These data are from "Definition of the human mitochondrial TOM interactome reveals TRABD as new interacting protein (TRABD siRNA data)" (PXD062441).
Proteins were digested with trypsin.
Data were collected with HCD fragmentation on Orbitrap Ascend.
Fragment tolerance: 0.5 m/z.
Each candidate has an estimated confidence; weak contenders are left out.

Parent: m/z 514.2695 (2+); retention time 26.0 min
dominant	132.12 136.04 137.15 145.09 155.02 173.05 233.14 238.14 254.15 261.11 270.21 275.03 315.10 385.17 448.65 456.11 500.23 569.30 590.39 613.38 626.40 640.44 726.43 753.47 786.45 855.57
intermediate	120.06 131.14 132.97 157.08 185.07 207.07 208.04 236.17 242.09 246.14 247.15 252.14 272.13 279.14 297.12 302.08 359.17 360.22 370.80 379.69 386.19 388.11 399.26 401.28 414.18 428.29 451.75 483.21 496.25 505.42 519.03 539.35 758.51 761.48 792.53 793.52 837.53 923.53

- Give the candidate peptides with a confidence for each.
  TAELLNAC(cam)K(+8) (99%)

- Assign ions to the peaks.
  [(137.15, "y1-H2O"), (145.09, "a2"), (155.02, "y1"), (173.05, "b2"), (297.12, "y2-H2O"), (302.08, "b3"), (315.10, "y2"), (428.29, "y7^2"), (483.21, "y4-NH3"), (500.23, "y4"), (505.42, "p-H2O^2"), (613.38, "y5"), (726.43, "y6"), (855.57, "y7")]

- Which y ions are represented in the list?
  y1, y2, y4, y5, y6 and y7.

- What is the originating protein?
  Aspartate--tRNA ligase, mitochondrial (DARS2, Q6PI48), residues 145 to 153.